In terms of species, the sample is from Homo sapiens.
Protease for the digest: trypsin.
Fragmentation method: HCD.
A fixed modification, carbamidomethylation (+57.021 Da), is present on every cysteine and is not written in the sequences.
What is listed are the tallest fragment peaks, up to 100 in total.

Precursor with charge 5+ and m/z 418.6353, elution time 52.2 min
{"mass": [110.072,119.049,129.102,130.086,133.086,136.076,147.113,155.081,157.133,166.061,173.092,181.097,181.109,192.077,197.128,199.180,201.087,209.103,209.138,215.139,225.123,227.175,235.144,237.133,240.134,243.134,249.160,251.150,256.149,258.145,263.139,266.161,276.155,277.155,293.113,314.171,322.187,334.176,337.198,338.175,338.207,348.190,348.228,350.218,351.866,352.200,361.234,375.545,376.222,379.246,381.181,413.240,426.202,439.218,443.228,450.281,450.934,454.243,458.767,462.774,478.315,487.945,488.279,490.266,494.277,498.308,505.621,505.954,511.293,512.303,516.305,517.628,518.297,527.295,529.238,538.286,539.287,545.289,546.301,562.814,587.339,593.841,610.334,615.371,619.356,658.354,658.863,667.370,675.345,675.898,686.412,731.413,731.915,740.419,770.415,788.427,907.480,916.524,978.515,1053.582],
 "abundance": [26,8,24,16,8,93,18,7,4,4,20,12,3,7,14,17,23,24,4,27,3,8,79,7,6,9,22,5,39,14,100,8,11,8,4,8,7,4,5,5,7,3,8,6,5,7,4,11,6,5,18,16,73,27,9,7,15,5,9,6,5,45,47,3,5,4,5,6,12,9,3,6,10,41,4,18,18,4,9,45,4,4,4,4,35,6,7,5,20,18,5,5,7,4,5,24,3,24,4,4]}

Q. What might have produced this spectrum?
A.
- YVYIAELLAHKIHVYEK, 99%

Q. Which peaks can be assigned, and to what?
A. 110.072 -> imm. H | 129.102 -> y1-H2O | 130.086 -> y1-NH3 | 136.076 -> imm. Y | 147.113 -> y1 | 173.092 -> int. AE-CO | 181.109 -> int. AH-CO | 199.180 -> int. LL-CO | 201.087 -> int. AE | 209.103 -> int. AH | 209.138 -> int. HV-CO | 215.139 -> int. EL-CO | 225.123 -> int. EL-H2O | 227.175 -> int. LL | 235.144 -> a2 | 237.133 -> int. HV | 243.134 -> int. EL | 249.160 -> int. YI-CO | 251.150 -> int. IH | 258.145 -> y2-H2O | 263.139 -> b2 | 266.161 -> int. HK | 276.155 -> y2 | 277.155 -> int. YI | 293.113 -> int. YE | 314.171 -> int. IAE | 322.187 -> int. LAH | 337.198 -> int. AHK | 338.175 -> y5(2+) | 348.190 -> int. YIA | 350.218 -> int. IHV | 351.866 -> y8(3+) | 352.200 -> y8(3+) M+1 | 375.545 -> y9(3+) | 376.222 -> int. VYI | 379.246 -> int. HKI | 413.240 -> y10(3+) | 426.202 -> b3 | 439.218 -> y3 | 450.281 -> int. LAHK | 450.934 -> y11(3+) | 458.767 -> y7(2+) | 478.315 -> int. KIHV | 511.293 -> a4 | 516.305 -> int. HKIH | 517.628 -> y13(3+) | 527.295 -> y8(2+) | 529.238 -> int. HVYE | 538.286 -> y4 | 539.287 -> b4 | 562.814 -> y9(2+) | 619.356 -> y10(2+) | 675.345 -> y5 | 675.898 -> y11(2+) | 731.413 -> y12-H2O(2+) | 731.915 -> y12-H2O(2+) M+1 | 740.419 -> y12(2+) | 770.415 -> y6-H2O | 788.427 -> y6 | 916.524 -> y7 | 1053.582 -> y8

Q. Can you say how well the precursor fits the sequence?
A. That is an error of -0.3 ppm, since the calculated m/z is 418.6354.

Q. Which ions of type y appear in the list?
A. y1, y2, y3, y4, y5, y6, y7, y8, y9, y10, y11, y12 and y13.